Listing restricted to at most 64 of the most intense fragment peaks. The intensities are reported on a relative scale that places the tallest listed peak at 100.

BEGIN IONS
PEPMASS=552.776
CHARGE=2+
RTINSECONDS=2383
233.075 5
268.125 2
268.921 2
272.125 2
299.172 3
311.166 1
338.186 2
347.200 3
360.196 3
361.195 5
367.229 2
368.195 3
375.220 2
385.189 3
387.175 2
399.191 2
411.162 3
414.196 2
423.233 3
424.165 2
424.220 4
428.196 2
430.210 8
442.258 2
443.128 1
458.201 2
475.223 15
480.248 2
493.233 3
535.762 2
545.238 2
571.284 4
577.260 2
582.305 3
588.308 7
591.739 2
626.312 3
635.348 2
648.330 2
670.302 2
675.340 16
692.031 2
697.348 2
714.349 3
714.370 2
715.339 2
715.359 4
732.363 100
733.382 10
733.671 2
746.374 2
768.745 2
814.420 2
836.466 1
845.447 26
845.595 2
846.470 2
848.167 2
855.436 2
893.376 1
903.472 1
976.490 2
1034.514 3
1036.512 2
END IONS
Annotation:
360.20	y3 +ANR
475.22	y4 +D
588.31	y5 +I
675.34	y6 +S
732.36	y7 +G
845.45	y8 +L
423.23	y8^2+
976.49	y9 +M
430.21	b5
458.20	y4-17
571.28	y5-17
714.35	y7-18
715.34	y7-17
414.20	int(IDAN)
Possible sequences:
1) AGMLGSIDANR: 99%
Mods: none | Monoisotopic mass: 1103.5393 Da | Intensity explained: 61% | Bonds covered: 7 of 10 | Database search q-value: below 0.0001 | Order taken from the database: A1-G2, A9-R11

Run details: The sample comes from Flavobacterium johnsoniae. Experimental condition: medium: CYE medium. The digest was prepared with trypsin. Instrument: timsTOF Pro.